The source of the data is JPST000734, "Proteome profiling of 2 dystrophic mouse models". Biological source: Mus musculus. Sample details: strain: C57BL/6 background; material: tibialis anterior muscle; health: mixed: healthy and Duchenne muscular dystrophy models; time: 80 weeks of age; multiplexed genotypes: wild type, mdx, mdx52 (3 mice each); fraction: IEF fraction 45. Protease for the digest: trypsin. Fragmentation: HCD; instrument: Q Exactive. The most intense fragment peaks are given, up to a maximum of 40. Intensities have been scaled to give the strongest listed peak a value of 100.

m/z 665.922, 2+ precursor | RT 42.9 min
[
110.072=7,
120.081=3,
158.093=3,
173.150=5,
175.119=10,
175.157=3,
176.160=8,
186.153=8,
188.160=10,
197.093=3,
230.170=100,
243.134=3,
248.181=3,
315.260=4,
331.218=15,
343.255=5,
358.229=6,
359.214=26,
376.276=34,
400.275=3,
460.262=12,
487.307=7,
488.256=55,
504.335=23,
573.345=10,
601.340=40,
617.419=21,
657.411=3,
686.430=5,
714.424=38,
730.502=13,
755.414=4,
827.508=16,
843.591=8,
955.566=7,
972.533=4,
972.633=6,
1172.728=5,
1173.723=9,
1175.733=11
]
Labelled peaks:
whole tag 230.170
internal EI 243.134
a1 331.218
b1 359.214
y1 376.276
a2 460.262
y2-NH3 487.307
b2 488.256
y2 504.335
a3 573.345
b3 601.340
y3 617.419
precursor-NH3++ 657.411
a4 686.430
b4 714.424
y4 730.502
b5 827.508
y5 843.591
b6 955.566
y6 972.633
Putative peptide: [+229.1629]-EEIIIQK[+229.1629] (confidence 0.99)
Chemical formula: C55[13C]8H109N11[15N]2O17 | Calculated mass: 1329.8273 Da | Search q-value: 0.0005 | Protein: Zinc finger CCCH domain-containing protein 13 (Zc3h13, E9Q784)